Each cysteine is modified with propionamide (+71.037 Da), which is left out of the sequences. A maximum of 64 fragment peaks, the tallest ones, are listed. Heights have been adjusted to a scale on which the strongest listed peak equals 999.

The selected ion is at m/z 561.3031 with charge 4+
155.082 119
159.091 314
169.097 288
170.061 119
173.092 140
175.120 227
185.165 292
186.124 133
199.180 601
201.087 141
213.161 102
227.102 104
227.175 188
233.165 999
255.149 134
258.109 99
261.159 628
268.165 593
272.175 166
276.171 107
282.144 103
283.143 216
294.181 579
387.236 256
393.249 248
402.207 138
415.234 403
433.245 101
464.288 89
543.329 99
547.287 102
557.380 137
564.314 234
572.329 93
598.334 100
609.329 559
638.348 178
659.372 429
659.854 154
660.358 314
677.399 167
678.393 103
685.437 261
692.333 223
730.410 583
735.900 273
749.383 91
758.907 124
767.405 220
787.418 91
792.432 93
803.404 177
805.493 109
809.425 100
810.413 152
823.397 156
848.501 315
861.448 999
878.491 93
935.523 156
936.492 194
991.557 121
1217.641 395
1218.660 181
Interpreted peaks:
175.120  y1
199.180  a2
227.175  b2
547.287  y4-NH3
564.314  y4
609.329  y10^2+
659.854  y11^2+
677.399  y5
758.907  y13^2+
787.418  y14^2+
805.493  y6
991.557  y8
1217.641  y10
Top candidate: IIAEGANGPTTPEADKIFLER (prob. 0.90)
Mods: none | Elemental formula: C99H160N26O33 | Mass error: +8.5 ppm | Matched intensity: 20% | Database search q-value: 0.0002 | Species: Bos taurus

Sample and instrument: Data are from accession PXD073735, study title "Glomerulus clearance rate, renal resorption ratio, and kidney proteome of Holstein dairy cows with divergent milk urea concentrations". Species sampled: Bos taurus. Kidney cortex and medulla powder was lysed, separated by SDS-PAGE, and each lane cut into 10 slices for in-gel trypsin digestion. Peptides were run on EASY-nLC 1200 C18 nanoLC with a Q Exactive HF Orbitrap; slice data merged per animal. Recorded for this sample: strain: German Holstein; material: kidney cortex and medulla; medium: total mixed ration, 15% crude protein. Enzyme: trypsin. Instrument: Q Exactive HF.